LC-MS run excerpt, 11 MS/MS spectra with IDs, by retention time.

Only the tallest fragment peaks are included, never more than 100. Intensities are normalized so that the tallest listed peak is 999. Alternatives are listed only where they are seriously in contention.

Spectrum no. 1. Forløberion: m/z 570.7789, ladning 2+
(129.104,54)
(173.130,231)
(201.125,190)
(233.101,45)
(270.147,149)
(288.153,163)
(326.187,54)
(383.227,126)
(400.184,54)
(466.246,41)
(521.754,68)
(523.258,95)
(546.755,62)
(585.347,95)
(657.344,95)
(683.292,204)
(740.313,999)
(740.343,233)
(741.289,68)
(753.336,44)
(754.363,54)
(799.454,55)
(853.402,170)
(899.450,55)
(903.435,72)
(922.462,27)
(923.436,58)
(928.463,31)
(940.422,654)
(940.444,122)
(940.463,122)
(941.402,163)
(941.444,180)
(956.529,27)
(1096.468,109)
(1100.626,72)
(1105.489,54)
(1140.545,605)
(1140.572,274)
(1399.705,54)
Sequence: TVSIGC[+57.0215]AYNR (confidence 99%)
Mass error: +3.4 ppm; Precursor neutral mass: 1139.543 Da; Order not fixed by the main ion series: T1-V2, A7-R10
Peak annotations:
173.13  a2
201.13  b2
270.15  b3-18
288.15  b3
383.23  b4-18
523.26  y4
683.29  y5
740.31  y6
853.40  y7
940.42  y8
1140.55  p

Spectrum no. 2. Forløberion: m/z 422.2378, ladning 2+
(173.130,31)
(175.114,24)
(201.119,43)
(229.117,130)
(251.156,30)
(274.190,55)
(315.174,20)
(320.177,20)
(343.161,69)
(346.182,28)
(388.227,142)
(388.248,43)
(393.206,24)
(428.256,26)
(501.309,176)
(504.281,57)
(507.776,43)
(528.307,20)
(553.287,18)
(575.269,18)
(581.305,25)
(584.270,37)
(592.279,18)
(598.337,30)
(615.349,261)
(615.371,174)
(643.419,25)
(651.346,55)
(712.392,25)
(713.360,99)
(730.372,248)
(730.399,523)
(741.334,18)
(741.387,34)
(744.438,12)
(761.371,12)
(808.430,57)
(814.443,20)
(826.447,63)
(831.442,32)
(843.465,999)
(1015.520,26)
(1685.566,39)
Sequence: VENIAAAR (confidence 90%)
Mass error: +0.0 ppm; Precursor neutral mass: 842.461 Da; Order not fixed by the main ion series: V1-E2
Peak annotations:
175.11  y1
201.12  a2
229.12  b2
251.16  y5^2+
343.16  b3
388.23  y4
501.31  y5
598.34  y6-17
615.35  y6
651.35  b7-18
843.47  p

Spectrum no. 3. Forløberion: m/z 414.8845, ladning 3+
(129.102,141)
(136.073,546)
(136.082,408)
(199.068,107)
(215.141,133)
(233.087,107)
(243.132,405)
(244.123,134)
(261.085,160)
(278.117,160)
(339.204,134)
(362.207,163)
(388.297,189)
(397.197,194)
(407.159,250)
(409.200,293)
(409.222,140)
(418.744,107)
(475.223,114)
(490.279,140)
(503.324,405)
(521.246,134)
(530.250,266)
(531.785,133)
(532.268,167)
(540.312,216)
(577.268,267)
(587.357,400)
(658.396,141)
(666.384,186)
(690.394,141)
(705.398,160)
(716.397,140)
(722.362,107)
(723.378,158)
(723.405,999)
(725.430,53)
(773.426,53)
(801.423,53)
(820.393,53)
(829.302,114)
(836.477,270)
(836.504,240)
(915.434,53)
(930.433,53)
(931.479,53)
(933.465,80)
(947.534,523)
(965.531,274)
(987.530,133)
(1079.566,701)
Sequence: YNELGYDKLK (confidence 99%)
Mass error: +2.0 ppm; Precursor neutral mass: 1241.632 Da; Order not fixed by the main ion series: K8-K10
Peak annotations:
129.10  y1-18
136.07  immonium Y
261.09  b2-17
278.12  b2
362.21  y6^2+
388.30  y3
407.16  b3
409.20  p-17^3+
418.74  y7^2+
503.32  y4
531.79  y9-17^2+
577.27  b5
666.38  y5
705.40  y6-18
723.41  y6
836.48  y7
947.53  y8-18
965.53  y8
1079.57  y9

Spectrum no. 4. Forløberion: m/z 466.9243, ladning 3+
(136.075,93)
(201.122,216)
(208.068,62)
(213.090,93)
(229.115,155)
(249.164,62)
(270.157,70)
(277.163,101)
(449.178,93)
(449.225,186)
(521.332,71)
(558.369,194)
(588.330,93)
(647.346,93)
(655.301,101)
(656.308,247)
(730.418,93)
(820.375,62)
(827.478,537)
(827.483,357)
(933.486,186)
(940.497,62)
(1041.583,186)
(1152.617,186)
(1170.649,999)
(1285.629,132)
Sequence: DLETLPGDAALRK (confidence 90%)
Mass error: -0.3 ppm; Precursor neutral mass: 1397.751 Da; Order not fixed by the main ion series: D1-L2, E3-L5, G7-D8, A9-K13
Peak annotations:
201.12  a2
229.12  b2
558.37  y5
730.42  y7
827.48  y8
1152.62  y11-18
1170.65  y11

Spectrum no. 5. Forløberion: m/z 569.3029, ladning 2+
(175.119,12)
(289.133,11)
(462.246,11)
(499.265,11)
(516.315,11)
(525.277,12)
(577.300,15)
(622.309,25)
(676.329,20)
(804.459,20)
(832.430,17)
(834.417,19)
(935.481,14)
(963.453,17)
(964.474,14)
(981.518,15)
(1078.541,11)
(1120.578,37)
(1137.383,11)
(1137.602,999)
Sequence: RFGNFPIMR (confidence 90%)
Mass error: -0.1 ppm; Precursor neutral mass: 1136.591 Da; Order not fixed by the main ion series: R1-F2, G3-F5, P6-I7
Peak annotations:
175.12  y1
289.13  y2-17
499.27  y4-17
622.31  b5
832.43  b7
834.42  y7
964.47  y8-17
1137.60  p

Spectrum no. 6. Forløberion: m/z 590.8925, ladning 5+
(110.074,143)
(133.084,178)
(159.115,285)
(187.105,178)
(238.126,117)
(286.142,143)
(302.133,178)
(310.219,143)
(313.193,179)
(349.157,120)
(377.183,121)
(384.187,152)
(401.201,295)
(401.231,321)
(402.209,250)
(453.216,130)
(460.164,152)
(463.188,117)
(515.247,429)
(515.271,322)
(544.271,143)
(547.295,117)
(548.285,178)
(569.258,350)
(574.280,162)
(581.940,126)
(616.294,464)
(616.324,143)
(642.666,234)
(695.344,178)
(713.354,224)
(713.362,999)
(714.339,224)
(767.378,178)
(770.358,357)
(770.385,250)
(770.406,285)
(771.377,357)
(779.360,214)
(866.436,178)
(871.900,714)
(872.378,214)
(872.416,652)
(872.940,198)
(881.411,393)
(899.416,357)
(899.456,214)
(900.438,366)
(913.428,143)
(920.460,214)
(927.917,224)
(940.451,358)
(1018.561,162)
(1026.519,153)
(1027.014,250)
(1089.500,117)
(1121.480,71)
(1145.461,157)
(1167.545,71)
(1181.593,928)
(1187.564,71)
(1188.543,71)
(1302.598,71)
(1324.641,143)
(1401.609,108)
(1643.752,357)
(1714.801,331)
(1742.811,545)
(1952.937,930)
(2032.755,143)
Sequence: VSDVVEHVMGNPHHGFPIVEGPTNPER (confidence 90%)
Mass error: +2.4 ppm; Precursor neutral mass: 2949.426 Da; Order not fixed by the main ion series: V1-S2, V5-N11, P12-F16, P17-I18, N24-R27
Peak annotations:
110.07  immonium H
159.12  a2
187.11  b2
302.13  b3
377.18  y7-17^2+
384.19  y3-17
401.20  b4
515.25  y4
547.30  y10-18^2+
616.29  y5
695.34  y6-18
713.35  y6
770.39  y7
871.90  b16^2+
881.41  y8-18
899.42  y8
940.45  y17-18^2+
1026.52  b19^2+
1027.01  b19^2+ M+1
1167.55  b11
1714.80  a16
1742.81  b16
1952.94  b18

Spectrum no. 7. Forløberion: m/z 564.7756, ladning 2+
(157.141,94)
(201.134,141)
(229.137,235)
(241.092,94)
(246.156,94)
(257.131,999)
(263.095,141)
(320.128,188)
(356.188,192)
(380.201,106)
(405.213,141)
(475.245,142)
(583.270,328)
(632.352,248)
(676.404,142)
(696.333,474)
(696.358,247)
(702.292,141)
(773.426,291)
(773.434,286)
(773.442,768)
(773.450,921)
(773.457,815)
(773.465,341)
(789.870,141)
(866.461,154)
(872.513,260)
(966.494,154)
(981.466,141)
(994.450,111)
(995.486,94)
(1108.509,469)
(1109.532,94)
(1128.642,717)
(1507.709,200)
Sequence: FDGILGM[+15.9949]GFR (confidence 90%)
Mass error: -5.9 ppm; Precursor neutral mass: 1127.537 Da; Order not fixed by the main ion series: G6-R10
Peak annotations:
320.13  b3
405.21  y7^2+
583.27  y5
632.35  y6-64
696.36  y6
866.46  y8
981.47  y9

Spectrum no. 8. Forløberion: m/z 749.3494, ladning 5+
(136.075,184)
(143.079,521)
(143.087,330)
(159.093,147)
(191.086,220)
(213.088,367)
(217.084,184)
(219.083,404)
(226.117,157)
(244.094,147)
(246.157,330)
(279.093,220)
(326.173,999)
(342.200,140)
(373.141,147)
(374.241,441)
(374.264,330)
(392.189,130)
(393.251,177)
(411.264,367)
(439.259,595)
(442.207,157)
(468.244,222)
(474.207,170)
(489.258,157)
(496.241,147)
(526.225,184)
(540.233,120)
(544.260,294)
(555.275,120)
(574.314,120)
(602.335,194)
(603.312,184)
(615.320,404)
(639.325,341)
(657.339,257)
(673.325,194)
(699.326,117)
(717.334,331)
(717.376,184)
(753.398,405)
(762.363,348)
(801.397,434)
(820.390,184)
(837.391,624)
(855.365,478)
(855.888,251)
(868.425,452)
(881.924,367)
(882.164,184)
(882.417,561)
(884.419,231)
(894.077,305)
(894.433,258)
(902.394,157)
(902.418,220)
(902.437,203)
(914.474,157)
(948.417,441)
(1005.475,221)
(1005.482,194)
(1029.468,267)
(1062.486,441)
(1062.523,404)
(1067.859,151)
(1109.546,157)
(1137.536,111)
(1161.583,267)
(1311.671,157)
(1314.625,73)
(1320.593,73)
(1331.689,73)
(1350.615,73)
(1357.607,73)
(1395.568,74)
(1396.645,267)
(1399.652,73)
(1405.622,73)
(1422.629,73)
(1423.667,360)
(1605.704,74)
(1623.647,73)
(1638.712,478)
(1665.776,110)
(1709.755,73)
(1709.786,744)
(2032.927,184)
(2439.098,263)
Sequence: SMPDLIYDQGIADKAQTWADTC[+57.0215]TVGHDTYDARK (confidence 99%)
Mass error: +1.8 ppm; Precursor neutral mass: 3741.711 Da; Order not fixed by the main ion series: S1-M2, P3-I6, D8-Q9, G10-I11, D13-T17, C22-T23, T28-K33
Peak annotations:
136.08  immonium Y
159.09  immonium W
191.09  a2
219.08  b2
326.17  internal PDL
342.20  internal DLI
439.26  internal PDLI
526.23  b5-18
639.33  b6-18
657.34  b6
753.40  y6
762.36  y13^2+
820.39  b7
837.39  y22^3+
855.37  y15^2+
868.43  y7
894.08  y24^3+
948.42  y16^2+
1005.48  y8
1029.47  y27^3+
1062.49  y9
1161.58  y10
1405.62  y12-17
1422.63  y12
1638.71  y14
1709.76  y15
2439.10  y21

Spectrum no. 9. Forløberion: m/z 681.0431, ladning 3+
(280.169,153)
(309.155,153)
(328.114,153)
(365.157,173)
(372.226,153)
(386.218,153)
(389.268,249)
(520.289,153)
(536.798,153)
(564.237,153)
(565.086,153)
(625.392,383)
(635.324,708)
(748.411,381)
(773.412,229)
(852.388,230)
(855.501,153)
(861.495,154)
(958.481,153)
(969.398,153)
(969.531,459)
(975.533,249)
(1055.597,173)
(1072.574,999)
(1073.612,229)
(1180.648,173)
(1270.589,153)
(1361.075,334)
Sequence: KQIGVVSQEPNLLDMTLR (confidence 90%)
Mass error: +1.8 ppm; Precursor neutral mass: 2040.107 Da; Order not fixed by the main ion series: K1-V6, S7-E9, M15-R18
Peak annotations:
309.16  y5-18^2+
372.23  y3-17
520.29  y4
536.80  y9^2+
625.39  b6
635.32  y5
748.41  y6
861.50  y7
969.53  b9
975.53  y8
1072.57  y9
1180.65  b11

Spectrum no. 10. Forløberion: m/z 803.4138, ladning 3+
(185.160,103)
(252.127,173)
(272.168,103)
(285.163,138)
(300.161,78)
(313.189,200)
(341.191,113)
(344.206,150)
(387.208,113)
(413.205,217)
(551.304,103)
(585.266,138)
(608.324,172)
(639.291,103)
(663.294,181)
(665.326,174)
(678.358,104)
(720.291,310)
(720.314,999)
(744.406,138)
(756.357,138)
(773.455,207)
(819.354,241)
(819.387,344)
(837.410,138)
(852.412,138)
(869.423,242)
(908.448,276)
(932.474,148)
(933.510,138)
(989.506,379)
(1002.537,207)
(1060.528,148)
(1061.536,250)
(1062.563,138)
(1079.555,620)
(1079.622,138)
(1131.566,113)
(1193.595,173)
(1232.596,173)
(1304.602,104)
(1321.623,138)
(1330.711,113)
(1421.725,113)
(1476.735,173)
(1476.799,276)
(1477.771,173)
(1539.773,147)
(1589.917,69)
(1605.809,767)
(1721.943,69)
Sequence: GLGLDENGIPIPTAAGLVGQEC[+57.0215]AR (confidence 90%)
Mass error: +1.2 ppm; Precursor neutral mass: 2407.220 Da; Order not fixed by the main ion series: G1-G8, P10-I11, Q20-R24
Peak annotations:
313.19  internal AAGL
663.29  y5
665.33  y13^2+
720.31  y6
756.36  b8
819.39  y7
852.41  b9-17
869.42  b9
932.47  y8
989.51  y9
1060.53  y10
1062.56  b11-17
1079.56  b11
1131.57  y11
1232.60  y12
1330.71  b14-18
1476.80  b16
1539.77  y15

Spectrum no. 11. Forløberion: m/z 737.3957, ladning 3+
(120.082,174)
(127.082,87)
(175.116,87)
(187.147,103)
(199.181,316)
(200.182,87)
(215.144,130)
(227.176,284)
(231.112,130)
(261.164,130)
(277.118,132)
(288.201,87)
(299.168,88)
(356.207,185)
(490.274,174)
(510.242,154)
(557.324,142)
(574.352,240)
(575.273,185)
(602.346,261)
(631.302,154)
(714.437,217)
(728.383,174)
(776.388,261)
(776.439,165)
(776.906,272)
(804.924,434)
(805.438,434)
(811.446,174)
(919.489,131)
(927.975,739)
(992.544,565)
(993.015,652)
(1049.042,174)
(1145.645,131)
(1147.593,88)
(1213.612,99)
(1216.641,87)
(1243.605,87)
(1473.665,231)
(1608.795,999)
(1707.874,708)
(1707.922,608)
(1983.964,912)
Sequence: LLEFVGFSGDRQFGLQQLR (confidence 99%)
Mass error: +0.4 ppm; Precursor neutral mass: 2209.165 Da; Order not fixed by the main ion series: F7-D10, R11-F13, G14-Q17
Peak annotations:
120.08  immonium F
175.12  y1
199.18  a2
200.18  a2 M+1
227.18  b2
288.20  y2
299.17  internal GLQ
574.35  a5
602.35  b5
714.44  y6
776.39  y13^2+
804.92  y14^2+
919.49  y16-17^2+
927.98  y16^2+
1049.04  y18^2+
1145.65  y9
1608.80  y14
1707.87  y15
1983.96  y17

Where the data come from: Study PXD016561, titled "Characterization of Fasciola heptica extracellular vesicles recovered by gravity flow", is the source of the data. In terms of species, the sample is from Fasciola hepatica. The study characterises the protein cargo of extracellular vesicles released in vitro by adult Fasciola hepatica and isolated by a gravity flow dialysis method, comparing it with vesicles from differential centrifugation, and tests their immunomodulatory effects on murine dendritic cells. The deposited data are a shotgun proteomics identification of the gravity-flow vesicles. Extracellular vesicles from 5 h adult worm excretory-secretory culture, concentrated by gravity flow dialysis (1000 kDa) and 0.2 µm filtered; in-solution trypsin digestion, C18 stage tip, nanoLC-ESI-MS/MS on Orbitrap Fusion, Mascot/Scaffold search. Conditions of this sample: material: extracellular vesicles from excretory-secretory products; time: adult stage, 5 h culture; extract: gravity flow dialysis isolation. The protease used was trypsin.